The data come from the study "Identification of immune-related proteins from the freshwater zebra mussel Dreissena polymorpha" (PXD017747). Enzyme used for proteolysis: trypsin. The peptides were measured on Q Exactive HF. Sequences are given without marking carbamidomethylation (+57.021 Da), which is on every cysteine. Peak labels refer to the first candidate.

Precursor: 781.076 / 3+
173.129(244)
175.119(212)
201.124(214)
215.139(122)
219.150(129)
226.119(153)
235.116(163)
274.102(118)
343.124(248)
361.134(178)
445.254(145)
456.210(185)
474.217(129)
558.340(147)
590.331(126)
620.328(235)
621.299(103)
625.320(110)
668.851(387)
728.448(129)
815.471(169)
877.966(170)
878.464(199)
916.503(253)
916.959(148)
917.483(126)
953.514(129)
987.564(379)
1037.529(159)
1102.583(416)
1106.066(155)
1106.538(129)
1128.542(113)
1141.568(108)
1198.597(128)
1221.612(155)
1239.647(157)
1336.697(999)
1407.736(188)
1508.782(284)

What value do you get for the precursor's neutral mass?
The m/z less the proton mass (1.00728), all multiplied by 3, is 2340.206 Da.

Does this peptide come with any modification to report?
Nope.

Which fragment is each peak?
175.119 (y1) | 445.254 (y4) | 558.340 (y5) | 728.448 (y7) | 815.471 (y8) | 987.564 (y10) | 1336.697 (y13) | 668.851 (y13++) | 1407.736 (y14) | 1508.782 (y15) | 877.966 (y17++) | 201.124 (b2) | 474.217 (b5) | 1102.583 (b11) | 1239.647 (b12) | 620.328 (b12++) | 1106.066 (y22-NH3++) | 456.210 (b5-H2O) | 1221.612 (b12-H2O) | 173.129 (a2) | 215.139 (TI internal) | 274.102 (GDT internal) | 361.134 (SGDT internal) | 878.464 (y17++ isotope)

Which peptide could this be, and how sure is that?
ISGDTIFVTAPHDATSGIIGVNR - firm

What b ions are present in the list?
b2, b5, b11 and b12.